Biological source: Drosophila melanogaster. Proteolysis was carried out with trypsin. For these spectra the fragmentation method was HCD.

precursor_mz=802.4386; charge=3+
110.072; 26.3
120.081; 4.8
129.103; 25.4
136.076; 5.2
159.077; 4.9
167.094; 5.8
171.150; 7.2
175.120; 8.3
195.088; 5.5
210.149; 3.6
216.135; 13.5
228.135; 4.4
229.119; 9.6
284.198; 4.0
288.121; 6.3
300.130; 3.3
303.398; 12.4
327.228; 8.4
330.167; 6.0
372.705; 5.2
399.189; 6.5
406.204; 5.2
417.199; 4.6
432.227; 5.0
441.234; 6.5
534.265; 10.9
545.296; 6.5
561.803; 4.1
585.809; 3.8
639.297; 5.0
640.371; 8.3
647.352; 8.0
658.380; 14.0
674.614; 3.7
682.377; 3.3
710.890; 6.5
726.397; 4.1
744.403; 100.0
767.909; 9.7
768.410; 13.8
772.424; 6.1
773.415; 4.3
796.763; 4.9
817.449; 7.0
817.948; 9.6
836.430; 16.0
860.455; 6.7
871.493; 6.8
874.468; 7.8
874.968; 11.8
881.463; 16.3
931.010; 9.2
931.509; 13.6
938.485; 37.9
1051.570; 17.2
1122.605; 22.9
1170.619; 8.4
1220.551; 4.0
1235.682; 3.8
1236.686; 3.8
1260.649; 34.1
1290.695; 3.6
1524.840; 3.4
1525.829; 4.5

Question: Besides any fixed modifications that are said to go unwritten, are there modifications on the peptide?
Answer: No, none to report.

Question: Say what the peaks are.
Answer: immonium H (110.07), int AS (159.08), int GH-CO (167.09), y1 (175.12), int GH (195.09), int SK (216.14), int LN (228.14), b2 (229.12), int NGGA (300.13), b3 (330.17), y8²⁺ (372.71), b4-H2O (399.19), y4 (406.20), b4 (417.20), y9-H2O²⁺ (432.23), y9²⁺ (441.23), y6 (534.27), b5 (545.30), y12²⁺ (561.80), b12²⁺ (585.81), b6-H2O (640.37), y7 (647.35), b6 (658.38), y15²⁺ (682.38), y16²⁺ (710.89), y8-H2O (726.40), y8 (744.40), y17²⁺ (767.91), y17²⁺ 13C (768.41), b7 (772.42), precursor-NH3³⁺ (796.76), y18²⁺ (817.45), y18²⁺ 13C (817.95), b8 (871.49), y19²⁺ (874.47), y19²⁺ 13C (874.97), y9 (881.46), y20²⁺ (931.01), y20²⁺ 13C (931.51), y10 (938.49), y11 (1051.57), y12 (1122.61), b12 (1170.62), y13 (1235.68), y13 13C (1236.69), b16 (1524.84)

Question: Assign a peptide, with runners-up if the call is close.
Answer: LDTSKLNVNGGAIALGHPLGASGSR - confident, 99%

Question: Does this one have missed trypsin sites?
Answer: Total missed: 1 (after K5).

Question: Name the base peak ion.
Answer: The m/z 744.403 peak is y8, meaning the last 8 residues (PLGASGSR), charge 1+.

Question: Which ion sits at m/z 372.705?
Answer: It is y8²⁺ at m/z 372.705: the last 8 residues (PLGASGSR), charge 2+.